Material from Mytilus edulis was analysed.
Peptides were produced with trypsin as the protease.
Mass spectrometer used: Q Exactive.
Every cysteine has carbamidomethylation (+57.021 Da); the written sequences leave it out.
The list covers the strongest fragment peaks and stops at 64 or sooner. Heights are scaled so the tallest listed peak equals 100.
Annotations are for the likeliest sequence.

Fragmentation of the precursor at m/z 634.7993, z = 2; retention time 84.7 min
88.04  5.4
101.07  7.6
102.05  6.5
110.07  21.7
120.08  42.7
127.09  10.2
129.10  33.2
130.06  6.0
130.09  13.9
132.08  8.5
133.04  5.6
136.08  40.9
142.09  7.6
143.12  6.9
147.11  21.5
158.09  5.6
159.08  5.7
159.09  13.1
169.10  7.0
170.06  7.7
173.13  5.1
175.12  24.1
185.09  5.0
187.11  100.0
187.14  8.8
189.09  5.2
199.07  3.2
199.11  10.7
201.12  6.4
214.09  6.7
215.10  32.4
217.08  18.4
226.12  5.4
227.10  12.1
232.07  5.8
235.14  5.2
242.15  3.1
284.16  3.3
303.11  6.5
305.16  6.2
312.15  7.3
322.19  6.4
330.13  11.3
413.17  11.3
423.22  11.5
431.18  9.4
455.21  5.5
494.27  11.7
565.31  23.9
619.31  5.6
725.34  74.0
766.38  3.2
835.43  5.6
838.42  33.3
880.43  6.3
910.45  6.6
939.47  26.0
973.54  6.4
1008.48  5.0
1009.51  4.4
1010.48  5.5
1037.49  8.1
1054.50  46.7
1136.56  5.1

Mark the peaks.
y1 at 175.12; y2 at 322.19; y4 at 494.27; y5 at 565.31; y6 at 725.34; y7 at 838.42; y8 at 939.47; y9 at 1054.50; b2 at 215.10; b3 at 330.13; b4 at 431.18; y1-NH3 at 158.09; y2-NH3 at 305.16; b4-H2O at 413.17; a1 at 88.04; a2 at 187.11; int. DT-CO at 189.09; int. DT-H2O at 199.07; int. DT at 217.08; int. CA at 232.07; int. CAA at 303.11; Imm-F at 120.08; Imm-C(cam) at 133.04

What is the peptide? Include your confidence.
DVDTLCAATFR
Confidence: high

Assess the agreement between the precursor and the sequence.
The error is -2.1 ppm relative to the theoretical m/z of 634.8006.

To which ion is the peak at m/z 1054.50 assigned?
What appears at m/z 1054.50 is y9, namely the last 9 residues (DTLCAATFR), charge 1+.